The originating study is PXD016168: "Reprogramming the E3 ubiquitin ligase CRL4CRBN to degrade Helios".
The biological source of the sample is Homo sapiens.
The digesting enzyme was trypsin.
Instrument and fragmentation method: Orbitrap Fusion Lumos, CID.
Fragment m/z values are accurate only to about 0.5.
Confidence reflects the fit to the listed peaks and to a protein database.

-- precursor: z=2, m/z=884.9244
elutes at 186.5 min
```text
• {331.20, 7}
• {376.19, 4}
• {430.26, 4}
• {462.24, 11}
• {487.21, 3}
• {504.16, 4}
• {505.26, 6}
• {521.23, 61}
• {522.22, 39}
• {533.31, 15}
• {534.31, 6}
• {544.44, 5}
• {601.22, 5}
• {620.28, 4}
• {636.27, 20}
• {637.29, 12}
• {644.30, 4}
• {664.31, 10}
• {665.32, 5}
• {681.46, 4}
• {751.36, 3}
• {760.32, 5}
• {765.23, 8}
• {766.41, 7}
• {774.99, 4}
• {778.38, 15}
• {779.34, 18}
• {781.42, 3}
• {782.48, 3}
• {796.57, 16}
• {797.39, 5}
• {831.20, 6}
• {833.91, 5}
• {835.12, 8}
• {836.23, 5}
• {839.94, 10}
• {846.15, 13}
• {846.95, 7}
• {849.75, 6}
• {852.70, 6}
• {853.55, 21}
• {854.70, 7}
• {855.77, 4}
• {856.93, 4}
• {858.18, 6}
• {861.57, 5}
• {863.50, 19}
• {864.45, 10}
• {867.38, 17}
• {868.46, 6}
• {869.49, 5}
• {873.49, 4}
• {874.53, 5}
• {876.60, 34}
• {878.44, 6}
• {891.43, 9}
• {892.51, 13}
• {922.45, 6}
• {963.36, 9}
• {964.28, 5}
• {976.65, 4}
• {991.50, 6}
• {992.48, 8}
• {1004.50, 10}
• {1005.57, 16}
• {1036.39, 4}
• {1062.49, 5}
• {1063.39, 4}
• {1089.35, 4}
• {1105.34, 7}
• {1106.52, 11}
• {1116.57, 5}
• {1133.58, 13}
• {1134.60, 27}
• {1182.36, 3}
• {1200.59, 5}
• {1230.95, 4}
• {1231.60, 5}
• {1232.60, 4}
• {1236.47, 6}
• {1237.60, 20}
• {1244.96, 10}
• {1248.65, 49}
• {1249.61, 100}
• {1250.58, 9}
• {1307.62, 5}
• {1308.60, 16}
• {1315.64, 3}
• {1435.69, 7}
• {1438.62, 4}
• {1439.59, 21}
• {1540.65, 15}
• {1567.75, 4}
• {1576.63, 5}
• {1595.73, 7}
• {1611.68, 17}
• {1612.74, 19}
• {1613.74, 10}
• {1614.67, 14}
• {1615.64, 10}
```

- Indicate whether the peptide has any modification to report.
  Yes, as follows: a TMT 6/10/11-plex tag on the N-terminus and carbamidomethylation on C11.

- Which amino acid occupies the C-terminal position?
  R = arginine.

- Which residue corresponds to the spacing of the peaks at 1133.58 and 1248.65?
  The spacing of 115.07 matches aspartate (D), whose residue mass is 115.03.

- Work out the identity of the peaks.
  331.20 b1 | 462.24 b2 | 504.16 y3-NH3 | 505.26 a3 | 521.23 y3 | 533.31 b3 | 534.31 b3 isotope | 636.27 y4 | 664.31 b4 | 665.32 b4 isotope | 760.32 b5-H2O | 765.23 y5 | 778.38 b5 | 863.50 a6 | 873.49 b6-H2O | 874.53 b6-NH3 | 878.44 y6 | 891.43 b6 | 991.50 y7 | 1004.50 b7 | 1116.57 b8-NH3 | 1133.58 b8 | 1231.60 b9-NH3 | 1232.60 b9-NH3 isotope | 1236.47 y9 | 1248.65 b9 | 1307.62 y10 | 1438.62 y11 | 1576.63 b11-H2O

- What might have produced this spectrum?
  (tmt)-TMAMNLLEDWC(cam)R - 99%

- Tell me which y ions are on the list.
  y3, y4, y5, y6, y7, y9, y10 and y11.

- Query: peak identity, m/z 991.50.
  Peak m/z 991.50 -> y7: the last 7 residues (LLEDWCR), charge 1+.

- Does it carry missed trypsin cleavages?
  None present.

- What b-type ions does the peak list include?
  b1, b2, b3, b4, b5, b6, b7, b8 and b9.